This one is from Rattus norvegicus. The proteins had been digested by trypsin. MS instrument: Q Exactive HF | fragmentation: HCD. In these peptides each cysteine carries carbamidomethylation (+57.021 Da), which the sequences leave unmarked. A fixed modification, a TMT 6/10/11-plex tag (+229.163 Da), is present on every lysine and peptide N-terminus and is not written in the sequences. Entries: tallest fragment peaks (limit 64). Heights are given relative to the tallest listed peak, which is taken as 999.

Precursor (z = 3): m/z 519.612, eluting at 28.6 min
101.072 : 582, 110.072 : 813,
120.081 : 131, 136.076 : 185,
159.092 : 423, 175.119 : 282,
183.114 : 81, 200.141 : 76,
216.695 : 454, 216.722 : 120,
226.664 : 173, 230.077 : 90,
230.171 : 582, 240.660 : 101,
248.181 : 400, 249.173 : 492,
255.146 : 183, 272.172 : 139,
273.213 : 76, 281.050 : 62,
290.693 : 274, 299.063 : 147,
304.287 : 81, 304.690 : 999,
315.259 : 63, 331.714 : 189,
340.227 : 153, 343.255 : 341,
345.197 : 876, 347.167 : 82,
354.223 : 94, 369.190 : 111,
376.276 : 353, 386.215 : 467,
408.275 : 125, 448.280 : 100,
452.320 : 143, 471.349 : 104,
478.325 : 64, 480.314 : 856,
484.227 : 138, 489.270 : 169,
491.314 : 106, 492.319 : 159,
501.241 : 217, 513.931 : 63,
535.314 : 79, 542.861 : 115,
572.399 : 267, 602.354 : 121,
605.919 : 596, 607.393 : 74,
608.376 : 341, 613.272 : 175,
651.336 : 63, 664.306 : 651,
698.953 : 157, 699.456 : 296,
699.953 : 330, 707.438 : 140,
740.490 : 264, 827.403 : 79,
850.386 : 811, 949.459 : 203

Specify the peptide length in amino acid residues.
10 residues.

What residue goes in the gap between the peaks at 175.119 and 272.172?
The difference is 97.053, which corresponds to proline (P), residue mass 97.053.

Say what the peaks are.
y1 at 175.119; y2 at 272.172; y3 at 386.215; y4 at 501.241; y5 at 664.306; y6 at 850.386; y7 at 949.459; b1 at 343.255; b2 at 480.314; b2++ at 240.660; b3 at 608.376; b3++ at 304.690; b4 at 707.438; b4++ at 354.223; y2-NH3 at 255.146; y3-NH3 at 369.190; a1 at 315.259; a2 at 452.320; p-NH3+++ at 513.931; internal DN at 230.077; imm. Q at 101.072; imm. H at 110.072; imm. Y at 136.076; imm. W at 159.092; tag ion at 230.171

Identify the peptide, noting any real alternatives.
LHQVWYDNPR - 99%

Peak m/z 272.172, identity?
m/z 272.172: y2, the last 2 residues (PR), charge 1+.